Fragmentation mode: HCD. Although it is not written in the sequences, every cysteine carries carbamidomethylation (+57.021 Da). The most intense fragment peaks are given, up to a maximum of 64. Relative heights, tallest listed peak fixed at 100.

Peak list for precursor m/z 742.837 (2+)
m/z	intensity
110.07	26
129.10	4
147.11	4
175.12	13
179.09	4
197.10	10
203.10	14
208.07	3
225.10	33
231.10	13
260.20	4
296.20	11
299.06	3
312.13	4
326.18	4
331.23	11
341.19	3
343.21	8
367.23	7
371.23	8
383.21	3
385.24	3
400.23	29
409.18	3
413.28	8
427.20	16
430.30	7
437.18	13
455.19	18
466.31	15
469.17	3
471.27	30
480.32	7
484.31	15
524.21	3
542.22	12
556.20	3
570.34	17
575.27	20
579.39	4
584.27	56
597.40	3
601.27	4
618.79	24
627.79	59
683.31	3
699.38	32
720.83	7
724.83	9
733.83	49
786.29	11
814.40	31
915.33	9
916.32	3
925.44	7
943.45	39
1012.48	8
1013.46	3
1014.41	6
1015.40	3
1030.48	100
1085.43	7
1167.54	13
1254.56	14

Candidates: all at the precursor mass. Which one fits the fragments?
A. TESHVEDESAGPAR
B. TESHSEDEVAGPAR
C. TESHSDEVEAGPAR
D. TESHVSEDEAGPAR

Answer: B (TESHSEDEVAGPAR). For the b and y ions, the match counts are 14 for A, 20 for B, 17 for C and 13 for D.

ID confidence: very high
Annotation:
- y1, 175.12
- y3, 343.21
- y4, 400.23
- y5, 471.27
- y6, 570.34
- y7, 699.38
- y8, 814.40
- y9, 943.45
- y10, 1030.48
- y11, 1167.54
- y11++, 584.27
- y12, 1254.56
- y12++, 627.79
- b2, 231.10
- b4, 455.19
- b5, 542.22
- b7, 786.29
- b8, 915.33
- b9, 1014.41
- b10, 1085.43
- y3-NH3, 326.18
- y4-NH3, 383.21
- y7-H2O++, 341.19
- y9-H2O, 925.44
- y10-H2O, 1012.48
- y10-NH3, 1013.46
- y11-H2O++, 575.27
- y12-H2O++, 618.79
- y13-H2O++, 683.31
- b4-H2O, 437.18
- b5-H2O, 524.21
- a2, 203.10
- a4, 427.20
- parent-H2O++, 733.83
- int. SH-CO, 197.10
- int. SH, 225.10
- int. SHS, 312.13
- int. HSED, 469.17
- immonium H, 110.07